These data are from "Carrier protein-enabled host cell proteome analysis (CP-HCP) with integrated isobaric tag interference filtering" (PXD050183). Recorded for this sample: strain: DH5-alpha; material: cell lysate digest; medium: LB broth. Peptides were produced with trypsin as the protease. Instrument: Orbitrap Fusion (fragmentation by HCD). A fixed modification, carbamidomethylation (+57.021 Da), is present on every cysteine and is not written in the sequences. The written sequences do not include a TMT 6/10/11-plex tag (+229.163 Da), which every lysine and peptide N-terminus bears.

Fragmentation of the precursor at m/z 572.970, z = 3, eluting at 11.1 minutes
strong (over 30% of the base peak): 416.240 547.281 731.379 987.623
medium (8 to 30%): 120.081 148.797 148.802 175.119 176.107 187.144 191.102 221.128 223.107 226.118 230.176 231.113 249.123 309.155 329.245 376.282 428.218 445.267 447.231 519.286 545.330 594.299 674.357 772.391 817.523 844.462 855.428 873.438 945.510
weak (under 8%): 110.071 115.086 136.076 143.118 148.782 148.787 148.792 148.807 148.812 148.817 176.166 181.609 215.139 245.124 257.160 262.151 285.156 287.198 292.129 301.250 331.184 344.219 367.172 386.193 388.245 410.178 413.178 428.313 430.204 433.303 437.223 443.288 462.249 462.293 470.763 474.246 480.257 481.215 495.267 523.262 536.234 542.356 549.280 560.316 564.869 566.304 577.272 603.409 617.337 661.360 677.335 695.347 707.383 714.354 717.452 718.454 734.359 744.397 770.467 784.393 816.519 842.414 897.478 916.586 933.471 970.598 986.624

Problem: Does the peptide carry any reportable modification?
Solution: No modifications to list.

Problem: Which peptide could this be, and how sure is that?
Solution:
1) GEMPQTIGGGIGQSR: firm

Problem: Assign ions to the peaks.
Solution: {"731.379": "y8", "772.391": "b5", "447.231": "y4", "674.357": "y7", "855.428": "b6-H2O", "844.462": "y9", "187.144": "internal-TI-CO", "873.438": "b6", "226.118": "internal-PQ", "175.119": "y1", "945.510": "y10", "617.337": "y6", "215.139": "internal-TI", "560.316": "y5", "245.124": "y2-NH3", "714.354": "y8-NH3", "262.151": "y2", "430.204": "y4-NH3", "285.156": "internal-IGGG"}

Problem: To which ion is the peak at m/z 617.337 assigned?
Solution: The annotation at m/z 617.337 is y6, which stands for the last 6 residues (GIGQSR), charge 1+.